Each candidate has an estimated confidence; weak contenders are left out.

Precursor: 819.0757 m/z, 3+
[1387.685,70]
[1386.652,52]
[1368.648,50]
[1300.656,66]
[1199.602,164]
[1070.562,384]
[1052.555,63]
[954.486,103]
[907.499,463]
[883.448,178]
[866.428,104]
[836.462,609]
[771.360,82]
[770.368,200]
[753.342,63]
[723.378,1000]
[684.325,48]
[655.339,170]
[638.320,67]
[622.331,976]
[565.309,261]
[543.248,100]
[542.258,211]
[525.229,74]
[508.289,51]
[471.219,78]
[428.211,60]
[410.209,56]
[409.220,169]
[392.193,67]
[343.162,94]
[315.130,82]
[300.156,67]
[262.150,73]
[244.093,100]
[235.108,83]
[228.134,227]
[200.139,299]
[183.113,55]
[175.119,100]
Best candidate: NLDQALDIANSTEYALTGGVFSR (0.99)
Mods: none
Elemental formula: C106H167N29O38
Theoretical neutral mass: 2454.2027 Da
Error: +1.1 ppm
Intensity explained: 94%
Cleavages seen: 21 of 22
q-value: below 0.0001
Protein: L-glutamate gamma-semialdehyde dehydrogenase (putA, Q6MNK1)
Organism: Bdellovibrio bacteriovorus
Precursor neutral mass: 2454.205 Da
Order not shown by the fragments: N1-L2
Identified fragments:
y1: 175.119
y2: 262.150
y3: 409.220
y4: 508.289
y5: 565.309
y6: 622.331
y7: 723.378
y8: 836.462
y9: 907.499
y10: 1070.562
y11: 1199.602
y12: 1300.656
y13: 1387.685
b2: 228.134
b3: 343.162
b4: 471.219
b5: 542.258
b6: 655.339
b7: 770.368
b8: 883.448
b9: 954.486
y3-NH3: 392.193
y10-H2O: 1052.555
b5-NH3: 525.229
b6-NH3: 638.320
b7-NH3: 753.342
b8-NH3: 866.428
a2: 200.139
int(YA): 235.108
int(DQ): 244.093
int(ALD): 300.156
int(DQA): 315.130
int(LDQA): 428.211

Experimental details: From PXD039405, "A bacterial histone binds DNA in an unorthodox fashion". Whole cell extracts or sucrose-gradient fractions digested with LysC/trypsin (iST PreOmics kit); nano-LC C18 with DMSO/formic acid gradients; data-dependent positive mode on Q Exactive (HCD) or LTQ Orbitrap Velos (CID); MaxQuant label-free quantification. Sample conditions: organism: Bdellovibrio bacteriovorus; material: cells; extract: whole cell extract; method: Q Exactive, HCD, 120 min gradient. Peptides were generated by digestion with trypsin. Tandem mass spectra were obtained by HCD.